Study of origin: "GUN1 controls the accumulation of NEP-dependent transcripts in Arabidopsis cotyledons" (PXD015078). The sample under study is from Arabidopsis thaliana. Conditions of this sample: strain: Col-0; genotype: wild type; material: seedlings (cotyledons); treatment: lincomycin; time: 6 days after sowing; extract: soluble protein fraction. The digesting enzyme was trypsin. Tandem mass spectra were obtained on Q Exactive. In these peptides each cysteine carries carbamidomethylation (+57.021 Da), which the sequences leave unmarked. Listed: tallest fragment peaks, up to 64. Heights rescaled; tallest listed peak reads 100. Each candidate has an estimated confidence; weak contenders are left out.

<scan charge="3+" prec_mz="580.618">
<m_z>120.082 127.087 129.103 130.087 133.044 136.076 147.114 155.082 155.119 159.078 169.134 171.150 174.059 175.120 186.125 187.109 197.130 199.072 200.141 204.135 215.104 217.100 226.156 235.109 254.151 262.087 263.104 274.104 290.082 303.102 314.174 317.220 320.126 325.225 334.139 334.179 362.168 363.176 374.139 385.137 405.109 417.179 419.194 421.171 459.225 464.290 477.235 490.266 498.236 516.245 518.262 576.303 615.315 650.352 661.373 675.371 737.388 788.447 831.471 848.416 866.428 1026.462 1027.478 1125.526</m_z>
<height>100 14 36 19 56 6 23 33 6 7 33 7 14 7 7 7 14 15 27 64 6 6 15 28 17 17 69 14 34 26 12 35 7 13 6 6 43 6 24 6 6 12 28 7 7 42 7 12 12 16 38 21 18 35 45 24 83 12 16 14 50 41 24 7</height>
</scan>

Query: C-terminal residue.
Lysine (K).

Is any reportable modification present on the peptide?
Nope.

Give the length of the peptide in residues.
It has 16 residues.

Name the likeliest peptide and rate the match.
FDVVGPVCESADFLGK
Estimated probability: 0.99
Competing matches: none

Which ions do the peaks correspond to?
y1 = 147.114, y2 = 204.135, y3 = 317.220, y4 = 464.290, y6 = 650.352, y7 = 737.388, y8 = 866.428, y9 = 1026.462, y10 = 1125.526, b2 = 263.104, b3 = 362.168, b5 = 518.262, b6 = 615.315, y1-H2O = 129.103, y1-NH3 = 130.087, y2-H2O = 186.125, y2-NH3 = 187.109, y8-H2O = 848.416, a2 = 235.109, a3 = 334.179, a5 = 490.266, int. GP-CO = 127.087, int. GP = 155.082, int. SA = 159.078, int. PV-CO = 169.134, int. PV = 197.130, int. DV = 215.104, int. VGP = 254.151, int. CE-CO = 262.087, int. SAD = 274.104, int. CE = 290.082, int. DVV = 314.174, int. ADF = 334.139, int. SADF = 421.171, F immonium = 120.082, C(cam) immonium = 133.044